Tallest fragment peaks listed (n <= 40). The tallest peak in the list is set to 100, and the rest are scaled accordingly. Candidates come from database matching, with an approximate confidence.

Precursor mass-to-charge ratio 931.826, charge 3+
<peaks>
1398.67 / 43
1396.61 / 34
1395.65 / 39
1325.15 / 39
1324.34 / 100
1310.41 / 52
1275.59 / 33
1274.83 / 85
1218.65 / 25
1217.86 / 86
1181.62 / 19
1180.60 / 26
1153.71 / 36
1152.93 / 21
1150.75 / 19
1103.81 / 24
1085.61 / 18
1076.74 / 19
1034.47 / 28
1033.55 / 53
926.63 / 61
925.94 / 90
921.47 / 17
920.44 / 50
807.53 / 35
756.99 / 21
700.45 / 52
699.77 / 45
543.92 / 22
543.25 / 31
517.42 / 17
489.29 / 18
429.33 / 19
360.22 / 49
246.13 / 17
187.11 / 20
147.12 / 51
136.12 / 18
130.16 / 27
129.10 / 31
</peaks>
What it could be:
* YAGERVMLLFTNPTDVERLVEGGVK 0.50
* YAGERVMLLFTNPTDVERIVEGGVK 0.50
Peak labels (first sequence):
1324.34 → b_24 2+
925.94 → prec-H2O 3+
1217.86 → b_21 2+
1274.83 → b_23 2+
1033.55 → b_9
147.12 → y_1
920.44 → b_8
360.22 → y_4
699.77 → y_13 2+
1398.67 → y_13
1395.65 → b_12
807.53 → y_15 2+
1396.61 → b_12 iso1
129.10 → y_1-H2O
543.25 → y_10 2+
1034.47 → b_9 iso1
1180.60 → b_10
1103.81 → b_19 2+
1152.93 → b_20 2+
756.99 → y_14 2+
429.33 → y_8 2+
1181.62 → b_10 iso1
1085.61 → y_10
136.12 → imm Y
489.29 → y_5
921.47 → b_8 iso1
246.13 → y_2
517.42 → b_9 2+

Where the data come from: Enzyme used for proteolysis: trypsin. Spectra were recorded on Orbitrap Fusion using HCD fragmentation. Low-resolution MS/MS; allow 0.5 m/z on fragment masses.